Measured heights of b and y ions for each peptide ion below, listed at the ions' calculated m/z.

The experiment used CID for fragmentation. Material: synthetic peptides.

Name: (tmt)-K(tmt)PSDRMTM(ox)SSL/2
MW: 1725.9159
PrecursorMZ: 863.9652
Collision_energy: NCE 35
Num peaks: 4
587.428 100 b1
841.391 100 y7
886.540 100 b4
1140.502 75 y10

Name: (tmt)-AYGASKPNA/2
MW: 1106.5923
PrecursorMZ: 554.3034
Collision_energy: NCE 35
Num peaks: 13
204.098 3 y2
301.151 45 y3
404.203 2 y8++
429.246 6 y4
452.758 13 b7++
464.271 5 b2
509.780 33 b8++
516.278 7 y5
521.292 31 b3
592.329 17 b4
644.336 2 y7
679.361 19 b5
807.400 100 y8

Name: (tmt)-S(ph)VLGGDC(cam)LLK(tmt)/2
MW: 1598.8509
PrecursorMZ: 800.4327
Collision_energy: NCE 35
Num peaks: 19
376.276 34 y1
397.169 14 b1
489.360 15 y2
496.237 4 b2
552.818 1 y8++
602.444 9 y3
609.321 26 b3
666.343 12 b4
723.364 9 b5
762.474 100 y4
838.391 46 b6
877.501 9 y5
934.523 21 y6
991.544 69 y7
998.422 3 b7
1104.628 40 y8
1111.506 7 b8
1203.697 29 y9
1224.590 19 b9

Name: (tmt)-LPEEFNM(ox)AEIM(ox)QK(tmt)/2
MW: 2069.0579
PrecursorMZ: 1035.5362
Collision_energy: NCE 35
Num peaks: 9
343.254 67 b1
569.350 33 b3
651.370 33 y3
698.392 33 b4
764.454 33 y4
864.413 100 y12++
959.504 33 b6
964.534 33 y6
1727.818 67 y12

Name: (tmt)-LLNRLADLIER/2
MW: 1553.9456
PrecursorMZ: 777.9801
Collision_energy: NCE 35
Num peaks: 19
343.254 3 b1
417.246 2 y3
456.338 2 b2
513.319 13 b7++
530.330 100 y4
570.381 5 b3
606.857 1 y10++
626.403 4 b9++
645.357 3 y5
690.924 11 b10++
716.394 2 y6
726.482 4 b4
829.478 4 y7
839.566 1 b5
910.604 2 b6
1025.630 96 b7
1138.715 3 b8
1251.799 2 b9
1380.841 18 b10

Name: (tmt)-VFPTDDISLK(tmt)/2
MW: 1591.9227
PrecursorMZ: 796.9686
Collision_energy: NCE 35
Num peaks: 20
329.239 56 b1
376.276 29 y1
476.307 67 b2
489.360 15 y2
559.319 4 y8++
573.360 2 b3
576.392 34 y3
632.853 8 y9++
674.407 6 b4
689.476 76 y4
789.434 46 b5
804.503 55 y5
904.461 63 b6
919.530 9 y6
1017.545 10 b7
1020.577 10 y7
1104.578 8 b8
1117.630 100 y8
1217.661 9 b9
1264.699 58 y9

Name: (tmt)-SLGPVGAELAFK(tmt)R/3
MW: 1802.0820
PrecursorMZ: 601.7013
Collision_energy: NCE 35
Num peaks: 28
175.119 4 y1
266.692 2 y2++
317.202 15 b1
340.226 2 y3++
375.745 9 y4++
430.286 18 b2
432.287 100 y5++
487.308 29 b3
496.808 2 y6++
532.377 11 y2
560.837 11 y8++
584.361 4 b4
610.372 2 y9++
658.898 29 y10++
679.445 11 y3
683.429 18 b5
687.409 58 y11++
740.450 16 b6
743.951 45 y12++
750.482 9 y4
811.488 13 b7
814.992 47 b12++
863.566 7 y5
940.530 49 b8
992.609 4 y6
1053.614 4 b9
1120.668 4 y8
1124.651 4 b10

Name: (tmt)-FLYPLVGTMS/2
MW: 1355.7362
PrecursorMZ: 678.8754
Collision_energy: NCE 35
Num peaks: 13
237.090 11 y2
377.239 33 b1
395.159 28 y4
490.323 22 b2
494.228 33 y5
607.312 11 y6
653.386 67 b3
704.365 44 y7
863.523 50 b5
867.428 11 y8
962.591 100 b6
1019.613 17 b7
1120.660 39 b8

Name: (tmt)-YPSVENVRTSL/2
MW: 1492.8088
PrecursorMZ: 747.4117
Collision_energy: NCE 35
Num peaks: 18
393.234 36 b1
459.256 2 y8++
476.283 2 y4
551.299 1 y10++
575.351 2 y5
577.318 4 b3
587.825 15 b8++
638.348 4 b9++
676.387 7 b4
681.864 7 b10++
689.394 13 y6
805.429 12 b5
818.437 4 y7
917.505 3 y8
919.472 7 b6
1004.537 4 y9
1018.541 6 b7
1101.590 100 y10

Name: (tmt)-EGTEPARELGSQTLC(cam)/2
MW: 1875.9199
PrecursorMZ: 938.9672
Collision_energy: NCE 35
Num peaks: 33
292.133 2 y2
359.213 12 b1
416.234 6 b2
485.761 3 b7++
517.282 11 b3
550.283 4 b8++
606.825 5 b9++
608.271 1 y5
635.335 4 b10++
646.325 49 b4
665.292 3 y6
678.852 5 b11++
742.881 27 b12++
743.377 15 b5
778.376 3 y7
793.405 84 b13++
814.414 10 b6
849.947 100 b14++
907.419 3 y8
970.516 4 b7
1063.520 5 y9
1099.558 8 b8
1134.557 2 y10
1212.642 10 b9
1231.610 61 y11
1269.664 5 b10
1356.696 4 b11
1360.653 4 y12
1461.700 3 y13
1484.754 6 b12
1518.722 17 y14
1585.802 3 b13
1698.886 3 b14

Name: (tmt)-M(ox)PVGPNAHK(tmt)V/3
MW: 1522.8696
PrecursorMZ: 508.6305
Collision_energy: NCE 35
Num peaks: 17
306.705 41 y3++
342.224 14 y4++
377.206 12 b1
474.258 3 b2
475.344 100 y2
476.282 36 y7++
525.274 34 b8++
573.327 25 b3
574.343 32 y9++
612.403 39 y3
630.348 22 b4
683.440 15 y4
797.483 5 y5
841.444 8 b6
894.536 3 y6
912.481 20 b7
951.557 2 y7